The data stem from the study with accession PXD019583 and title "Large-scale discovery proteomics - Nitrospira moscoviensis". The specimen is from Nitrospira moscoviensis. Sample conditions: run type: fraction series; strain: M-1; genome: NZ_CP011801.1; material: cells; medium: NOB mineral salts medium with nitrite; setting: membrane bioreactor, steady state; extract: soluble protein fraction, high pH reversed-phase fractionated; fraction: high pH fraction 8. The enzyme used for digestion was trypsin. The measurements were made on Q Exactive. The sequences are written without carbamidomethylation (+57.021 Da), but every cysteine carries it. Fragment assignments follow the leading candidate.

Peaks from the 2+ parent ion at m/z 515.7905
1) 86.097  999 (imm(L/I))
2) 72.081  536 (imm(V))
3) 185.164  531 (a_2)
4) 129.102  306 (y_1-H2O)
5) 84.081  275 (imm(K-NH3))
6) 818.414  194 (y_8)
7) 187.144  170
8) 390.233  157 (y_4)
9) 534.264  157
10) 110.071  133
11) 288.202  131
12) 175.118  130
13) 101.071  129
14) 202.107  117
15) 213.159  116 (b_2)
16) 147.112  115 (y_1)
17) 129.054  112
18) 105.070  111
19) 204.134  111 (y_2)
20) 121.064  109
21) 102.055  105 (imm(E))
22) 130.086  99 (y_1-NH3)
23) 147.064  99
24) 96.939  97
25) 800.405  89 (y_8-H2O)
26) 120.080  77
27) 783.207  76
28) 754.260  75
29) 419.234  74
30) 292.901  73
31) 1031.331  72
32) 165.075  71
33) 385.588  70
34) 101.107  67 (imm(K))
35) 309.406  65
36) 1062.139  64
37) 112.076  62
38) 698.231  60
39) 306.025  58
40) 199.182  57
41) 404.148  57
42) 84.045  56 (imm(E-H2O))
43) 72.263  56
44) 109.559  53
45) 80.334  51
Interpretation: VIEGIESVGK
Confidence: 0.90
Monoisotopic mass: 1029.5706 Da | Intensity explained: 58% | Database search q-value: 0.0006 | Protein: GTP 3',8-cyclase (moaA, A0A0K2GA69) | Taxon: Nitrospira moscoviensis | Neutral mass: 1029.566 Da | Order taken from the database: V1-I2, E3-E6, S7-V8